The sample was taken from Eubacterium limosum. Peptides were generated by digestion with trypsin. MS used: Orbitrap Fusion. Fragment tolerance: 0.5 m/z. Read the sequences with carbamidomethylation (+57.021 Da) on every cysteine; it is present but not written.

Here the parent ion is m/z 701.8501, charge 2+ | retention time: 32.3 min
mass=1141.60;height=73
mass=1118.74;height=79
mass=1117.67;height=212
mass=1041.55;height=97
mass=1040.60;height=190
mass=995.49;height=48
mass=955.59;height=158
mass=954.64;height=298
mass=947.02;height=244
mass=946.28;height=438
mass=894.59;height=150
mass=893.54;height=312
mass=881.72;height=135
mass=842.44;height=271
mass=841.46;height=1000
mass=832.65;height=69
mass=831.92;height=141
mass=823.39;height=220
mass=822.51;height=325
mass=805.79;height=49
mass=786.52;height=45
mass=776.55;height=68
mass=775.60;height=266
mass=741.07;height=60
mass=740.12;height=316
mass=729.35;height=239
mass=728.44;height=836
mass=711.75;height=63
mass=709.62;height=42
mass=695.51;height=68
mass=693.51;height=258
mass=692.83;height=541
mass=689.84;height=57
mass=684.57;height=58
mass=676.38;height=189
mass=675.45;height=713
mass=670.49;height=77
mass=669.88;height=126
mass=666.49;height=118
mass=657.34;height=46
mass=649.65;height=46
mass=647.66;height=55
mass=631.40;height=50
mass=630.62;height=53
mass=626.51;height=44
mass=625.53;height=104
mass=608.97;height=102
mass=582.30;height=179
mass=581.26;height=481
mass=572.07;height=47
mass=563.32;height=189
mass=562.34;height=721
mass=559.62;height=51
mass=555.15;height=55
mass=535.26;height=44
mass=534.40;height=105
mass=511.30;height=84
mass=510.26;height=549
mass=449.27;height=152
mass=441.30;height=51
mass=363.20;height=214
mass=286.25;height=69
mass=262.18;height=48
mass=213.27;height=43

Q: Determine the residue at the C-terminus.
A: Lysine [K].

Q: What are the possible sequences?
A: ADVYIIFAM(ox)TDK
Assignment confidence: 99%

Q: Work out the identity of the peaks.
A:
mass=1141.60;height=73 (b_10)
mass=1118.74;height=79 (y_9 M+1)
mass=1117.67;height=212 (y_9)
mass=1041.55;height=97 (b_9 M+1)
mass=1040.60;height=190 (b_9)
mass=995.49;height=48 (none)
mass=955.59;height=158 (y_8 M+1)
mass=954.64;height=298 (y_8)
mass=947.02;height=244 (none)
mass=946.28;height=438 (none)
mass=894.59;height=150 (b_8 M+1)
mass=893.54;height=312 (b_8)
mass=881.72;height=135 (none)
mass=842.44;height=271 (y_7 M+1)
mass=841.46;height=1000 (y_7)
mass=832.65;height=69 (none)
mass=831.92;height=141 (none)
mass=823.39;height=220 (b_7 M+1)
mass=822.51;height=325 (b_7)
mass=805.79;height=49 (none)
mass=786.52;height=45 (none)
mass=776.55;height=68 (none)
mass=775.60;height=266 (none)
mass=741.07;height=60 (none)
mass=740.12;height=316 (none)
mass=729.35;height=239 (y_6 M+1)
mass=728.44;height=836 (y_6)
mass=711.75;height=63 (none)
mass=709.62;height=42 (none)
mass=695.51;height=68 (none)
mass=693.51;height=258 (none)
mass=692.83;height=541 (p-H2O++)
mass=689.84;height=57 (none)
mass=684.57;height=58 (none)
mass=676.38;height=189 (b_6 M+1)
mass=675.45;height=713 (b_6)
mass=670.49;height=77 (none)
mass=669.88;height=126 (none)
mass=666.49;height=118 (y_11++)
mass=657.34;height=46 (none)
mass=649.65;height=46 (none)
mass=647.66;height=55 (none)
mass=631.40;height=50 (none)
mass=630.62;height=53 (none)
mass=626.51;height=44 (none)
mass=625.53;height=104 (none)
mass=608.97;height=102 (y_10++)
mass=582.30;height=179 (y_5 M+1)
mass=581.26;height=481 (y_5)
mass=572.07;height=47 (none)
mass=563.32;height=189 (none)
mass=562.34;height=721 (b_5)
mass=559.62;height=51 (none)
mass=555.15;height=55 (none)
mass=535.26;height=44 (none)
mass=534.40;height=105 (a_5)
mass=511.30;height=84 (y_4 M+1)
mass=510.26;height=549 (y_4)
mass=449.27;height=152 (b_4)
mass=441.30;height=51 (none)
mass=363.20;height=214 (y_3)
mass=286.25;height=69 (b_3)
mass=262.18;height=48 (y_2)
mass=213.27;height=43 (none)

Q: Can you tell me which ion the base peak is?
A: The identity of the m/z 841.46 peak is y_7: the last 7 residues (IFAMTDK), charge 1+.

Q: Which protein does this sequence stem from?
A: Acyl-CoA dehydrogenase (B2M23_01180, A0AAC9W1U1), residues 163 to 174.

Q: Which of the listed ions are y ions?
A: y2, y3, y4, y5, y6, y7, y8, y9, y10 and y11.

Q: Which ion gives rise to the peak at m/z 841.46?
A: The annotation at m/z 841.46 is y_7, which stands for the last 7 residues (IFAMTDK), charge 1+.